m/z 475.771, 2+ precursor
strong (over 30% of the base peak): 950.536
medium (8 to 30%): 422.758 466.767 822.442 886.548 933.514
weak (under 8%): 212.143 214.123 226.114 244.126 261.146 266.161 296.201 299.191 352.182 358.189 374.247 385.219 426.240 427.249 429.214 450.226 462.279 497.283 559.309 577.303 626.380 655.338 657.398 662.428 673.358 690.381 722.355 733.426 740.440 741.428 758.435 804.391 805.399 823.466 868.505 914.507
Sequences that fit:
1) KTM[Oxidation]LSLNK (confidence 0.90)
PTMs: oxidation on M3
Molecular formula: C40H75N11O13S
Explained intensity: 56%
Cleavages seen: 3 of 7
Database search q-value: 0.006
Order not shown by the fragments: T2-S5, N7-K8
Matched peaks:
prec 950.536
y7 822.442
prec-H2O^2+ 466.767
y7-NH3 805.399
y3 374.247
b6-NH3 673.358
y6-CH4SO 657.398
y2-NH3 244.126
b5 577.303
b6 690.381
b2-H2O 212.143

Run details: Sample: Xenopus laevis. The sample: material: chromatin immunoprecipitate from sperm nuclei replicated in egg extract; extract: formaldehyde cross-linked chromatin immunoprecipitation, in-gel tryptic digest. The peptides result from digestion with trypsin. The experiment used TripleTOF 4600 as its mass spectrometer.